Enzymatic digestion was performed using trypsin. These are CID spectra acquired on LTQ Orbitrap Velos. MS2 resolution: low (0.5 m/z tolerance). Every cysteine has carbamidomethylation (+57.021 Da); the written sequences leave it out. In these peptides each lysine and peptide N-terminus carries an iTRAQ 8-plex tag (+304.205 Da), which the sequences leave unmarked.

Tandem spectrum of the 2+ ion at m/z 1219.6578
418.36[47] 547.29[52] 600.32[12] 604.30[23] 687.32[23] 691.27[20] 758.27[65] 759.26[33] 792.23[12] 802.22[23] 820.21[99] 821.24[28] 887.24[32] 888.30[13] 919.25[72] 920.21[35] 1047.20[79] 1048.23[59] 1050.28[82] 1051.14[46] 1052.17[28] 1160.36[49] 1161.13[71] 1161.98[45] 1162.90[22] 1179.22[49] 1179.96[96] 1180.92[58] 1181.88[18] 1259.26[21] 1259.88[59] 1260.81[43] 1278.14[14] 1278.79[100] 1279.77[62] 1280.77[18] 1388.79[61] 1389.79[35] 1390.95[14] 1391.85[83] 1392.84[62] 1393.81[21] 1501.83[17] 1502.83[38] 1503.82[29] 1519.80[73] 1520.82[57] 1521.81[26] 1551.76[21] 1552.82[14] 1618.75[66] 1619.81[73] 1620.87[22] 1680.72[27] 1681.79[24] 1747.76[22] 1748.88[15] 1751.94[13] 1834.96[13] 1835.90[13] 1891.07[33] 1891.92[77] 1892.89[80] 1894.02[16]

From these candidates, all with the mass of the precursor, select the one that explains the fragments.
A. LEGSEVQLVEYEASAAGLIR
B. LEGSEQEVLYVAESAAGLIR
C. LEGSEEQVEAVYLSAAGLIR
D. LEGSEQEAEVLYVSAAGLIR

A, peptide LEGSEVQLVEYEASAAGLIR. Looking at matched b and y ions, we get 26 for A, 14 for B, 12 for C and 13 for D.

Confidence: very high
Assigned peaks:
600.32 → y6
687.32 → y7
758.27 → y8
887.24 → y9
1050.28 → y10
1278.79 → y12
1391.85 → y13
1519.80 → y14
1618.75 → y15
1747.76 → y16
1834.96 → y17
1891.92 → y18
418.36 → b1
547.29 → b2
604.30 → b3
691.27 → b4
820.21 → b5
919.25 → b6
1160.36 → b8
1259.88 → b9
1388.79 → b10
1551.76 → b11
1680.72 → b12
1751.94 → b13
1501.83 → y14-H2O
802.22 → b5-H2O
792.23 → a5
759.26 → y8 isotope
821.24 → b5 isotope
888.30 → y9 isotope
920.21 → b6 isotope
1051.14 → y10 isotope
1260.81 → b9 isotope
1279.77 → y12 isotope
1389.79 → b10 isotope
1392.84 → y13 isotope
1520.82 → y14 isotope
1552.82 → b11 isotope
1619.81 → y15 isotope
1681.79 → b12 isotope
1748.88 → y16 isotope
1835.90 → y17 isotope
1892.89 → y18 isotope